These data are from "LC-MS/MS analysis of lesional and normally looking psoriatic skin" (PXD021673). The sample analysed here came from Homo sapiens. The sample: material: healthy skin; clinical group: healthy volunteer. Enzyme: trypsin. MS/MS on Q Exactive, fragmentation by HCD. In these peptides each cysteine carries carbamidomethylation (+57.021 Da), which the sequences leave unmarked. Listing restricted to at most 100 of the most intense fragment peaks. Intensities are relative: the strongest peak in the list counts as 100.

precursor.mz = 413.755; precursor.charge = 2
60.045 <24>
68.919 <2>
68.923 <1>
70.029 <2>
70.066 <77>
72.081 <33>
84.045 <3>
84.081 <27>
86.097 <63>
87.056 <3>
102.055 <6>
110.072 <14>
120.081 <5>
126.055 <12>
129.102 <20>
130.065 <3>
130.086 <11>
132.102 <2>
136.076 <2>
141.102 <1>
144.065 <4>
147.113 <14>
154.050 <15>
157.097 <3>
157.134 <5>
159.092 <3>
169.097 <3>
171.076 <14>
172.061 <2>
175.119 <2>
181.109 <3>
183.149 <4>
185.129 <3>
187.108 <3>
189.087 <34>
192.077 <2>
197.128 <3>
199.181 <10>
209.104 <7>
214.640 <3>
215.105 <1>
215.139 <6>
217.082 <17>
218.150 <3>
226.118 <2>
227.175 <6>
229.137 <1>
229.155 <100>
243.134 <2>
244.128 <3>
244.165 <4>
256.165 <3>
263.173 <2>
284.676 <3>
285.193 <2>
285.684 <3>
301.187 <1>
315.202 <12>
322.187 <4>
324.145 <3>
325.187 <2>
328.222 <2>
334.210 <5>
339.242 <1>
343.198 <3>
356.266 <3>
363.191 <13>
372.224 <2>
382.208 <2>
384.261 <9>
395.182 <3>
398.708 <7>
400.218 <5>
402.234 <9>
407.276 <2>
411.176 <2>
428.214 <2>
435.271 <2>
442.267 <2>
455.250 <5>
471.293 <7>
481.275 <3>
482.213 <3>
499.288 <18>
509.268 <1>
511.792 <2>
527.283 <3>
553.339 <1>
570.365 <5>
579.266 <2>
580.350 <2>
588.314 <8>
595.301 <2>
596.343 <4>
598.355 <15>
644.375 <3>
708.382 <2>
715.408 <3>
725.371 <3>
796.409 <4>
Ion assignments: y1+ +L = 132.102 | y2+ +P = 229.155 | y3+ +V = 328.222 | b2+ +VD = 215.105 | b3+ +K = 343.198 | b4+ +G = 400.218 | b5+ +V = 499.288 | b6+ +V = 598.355 | b3-H2O+ = 325.187 | b4-H2O+ = 382.208 | b5-H2O+ = 481.275 | b6-H2O+ = 580.350 | a2+ = 187.108 | a3+ = 315.202 | a4+ = 372.224 | a5+ = 471.293 | int. GV-CO = 129.102 | int. GV = 157.097 | int. VP = 197.128 | int. DK = 244.128 | int. GVV = 256.165 | int. KGV = 285.193 | int. KGVV = 384.261 | immonium P = 70.066 | immonium V = 72.081 | immonium K-NH3 = 84.081 | immonium L/I = 86.097
Peptide candidates:
- VDKGVVPL | confident
Formula: C38H67N9O11
Share of listed intensity explained: 53%
Cleavage: one end was not made by the enzyme